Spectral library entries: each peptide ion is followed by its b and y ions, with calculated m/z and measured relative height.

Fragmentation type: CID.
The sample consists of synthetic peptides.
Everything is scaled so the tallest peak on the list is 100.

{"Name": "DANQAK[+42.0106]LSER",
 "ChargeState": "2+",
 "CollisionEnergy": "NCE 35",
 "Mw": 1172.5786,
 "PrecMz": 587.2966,
 "mzs": [175.119,187.071,301.114,304.162,373.214,391.194,392.203,429.173,437.243,494.265,500.210,504.278,529.783,670.315,674.383,745.420,783.400,870.432,873.479,987.522,999.474],
 "intensities": [6,4,7,35,5,100,25,21,6,78,40,81,4,44,68,68,52,17,18,5,9],
 "assignment": ["y1","b2","b3","y2","y6++","y3","b7++","b4","y7++","y8++","b5","y4","y9++","b6","y5","y6","b7","b8","y7","y8","b9"]}

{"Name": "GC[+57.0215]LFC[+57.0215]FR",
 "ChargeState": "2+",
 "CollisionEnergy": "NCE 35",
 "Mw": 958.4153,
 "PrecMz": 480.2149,
 "mzs": [175.119,218.059,322.187,331.143,371.689,451.704,629.286,638.242,742.370,785.311],
 "intensities": [4,34,10,28,4,5,100,5,82,5],
 "assignment": ["y1","b2","y2","b3","y5++","y6++","y4","b5","y5","b6"]}

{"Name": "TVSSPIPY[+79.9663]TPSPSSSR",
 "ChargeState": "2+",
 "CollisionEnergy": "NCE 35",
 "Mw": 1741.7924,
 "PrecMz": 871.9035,
 "mzs": [375.187,472.240,531.219,533.268,579.745,585.324,684.813,717.353,728.329,771.845,818.400,925.407,1026.454,1061.430,1158.483,1210.539,1271.567,1368.620],
 "intensities": [2,9,3,6,26,10,12,8,10,7,6,3,3,2,100,2,2,8],
 "assignment": ["b4","b5","y9++","y5","y10++","b6","y12++","y7","y13++","y14++","y8","b8","b9","y9","y10","b11","y11","y12"]}

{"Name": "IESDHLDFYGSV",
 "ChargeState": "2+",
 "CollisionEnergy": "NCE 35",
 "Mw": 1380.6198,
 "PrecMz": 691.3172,
 "mzs": [205.118,243.134,262.140,330.166,405.685,425.203,445.193,469.224,479.219,526.738,560.751,570.254,572.271,582.252,589.262,632.778,634.775,800.383,810.363,937.441,957.431,1052.468,1120.495,1139.500,1177.516,1264.548],
 "intensities": [5,4,11,1,1,14,3,3,2,3,9,4,17,8,21,100,8,3,22,6,39,2,63,16,28,5],
 "assignment": ["y2","b2","y3","b3","b7++","y4","b4","y8++","b8++","y9++","b9++","y10++","y5","b5","b10++","b11++","y11++","y7","b7","y8","b8","y9","b9","y10","b10","b11"]}

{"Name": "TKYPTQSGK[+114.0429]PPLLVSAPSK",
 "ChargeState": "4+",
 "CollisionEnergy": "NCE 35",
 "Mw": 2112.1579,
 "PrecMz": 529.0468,
 "mzs": [230.150,245.137,294.671,296.160,331.198,351.213,360.190,369.193,393.213,401.544,402.235,403.706,432.217,433.895,436.594,456.282,465.605,471.589,489.267,490.266,504.808,508.291,509.284,542.307,553.285,571.317,574.325,588.335,591.314,594.996,601.812,625.877,627.347,628.679,650.338,654.388,656.358,671.377,697.904,701.419,706.880,719.372,761.933,763.422,806.404,812.956,814.503,856.473,1008.609],
 "intensities": [9,2,17,2,9,21,13,2,3,2,13,5,2,2,1,5,24,30,70,24,15,9,100,19,5,12,4,45,5,4,1,5,1,31,3,7,2,4,18,24,42,6,3,45,1,8,2,1,3],
 "assignment": ["b2","y5++","y6++","b5++","y3","y7++","b6++","b9+++","b3","b10+++","y4","b7++","b8++","b11+++","y12+++","y9++","y13+++","b12+++","y5","b4","y10++","y14+++","b13+++","b14+++","b9++","b15+++","y16+++","y6","b5","b16+++","b10++","y11++","b17+++","y17+++","b11++","y12++","b18+++","y18+++","y13++","y7","b12++","b6","y14++","b13++","b7","b14++","y8","b15++","y10"]}

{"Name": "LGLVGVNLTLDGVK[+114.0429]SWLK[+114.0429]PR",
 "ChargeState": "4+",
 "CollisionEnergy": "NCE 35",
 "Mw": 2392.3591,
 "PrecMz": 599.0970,
 "mzs": [257.658,272.172,284.197,300.840,314.200,383.265,407.240,440.287,450.756,471.925,509.619,514.310,539.355,543.302,571.825,580.997,619.011,621.359,627.394,649.870,652.034,653.398,671.041,704.064,707.383,708.072,740.423,741.758,747.438,760.766,763.926,766.482,790.954,813.473,814.449,867.530,870.991,883.994,900.505,928.013,940.536,980.614,1006.058,1095.641,1142.643,1152.662,1251.731],
 "intensities": [2,17,16,1,4,16,3,5,6,2,16,22,16,13,16,22,15,5,17,22,8,9,100,85,50,19,2,51,2,32,24,5,3,4,43,5,14,2,4,9,1,1,6,1,2,2,2],
 "assignment": ["y3++","y2","b3","y6+++","y4++","b4","y5++","b5","y6++","y10+++","y11+++","y3","b6","y12+++","y7++","y13+++","y14+++","y8++","y4","y9++","y15+++","b7","y16+++","y17+++","y10++","b18+++","b19+++","y18+++","b14++","y19+++","y11++","b8","b15++","y5","y12++","b9","y13++","b16++","y6","y14++","b17++","b10","y16++","b11","y7","b12","b13"]}

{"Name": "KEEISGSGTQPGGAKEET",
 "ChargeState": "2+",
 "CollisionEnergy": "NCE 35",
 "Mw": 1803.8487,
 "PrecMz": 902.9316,
 "mzs": [387.187,500.271,506.246,577.283,587.304,634.304,644.325,691.326,714.360,731.357,778.881,788.378,838.884,843.402,889.426,916.437,1017.485,1074.506,1114.537,1161.538,1171.559,1218.560,1228.580,1299.618,1305.592,1418.676,1427.713,1547.718,1676.761],
 "intensities": [2,6,7,3,4,4,3,5,3,6,27,100,3,50,5,1,71,10,2,6,4,15,4,15,24,7,4,6,3],
 "assignment": ["b3","b4","y4","y5","b5","y6","b6","y7","b15++","b7","b16++","y8","y17++","b17++","b9","y9","y10","y11","b11","y12","b12","y13","b13","b14","y14","y15","b15","y16","y17"]}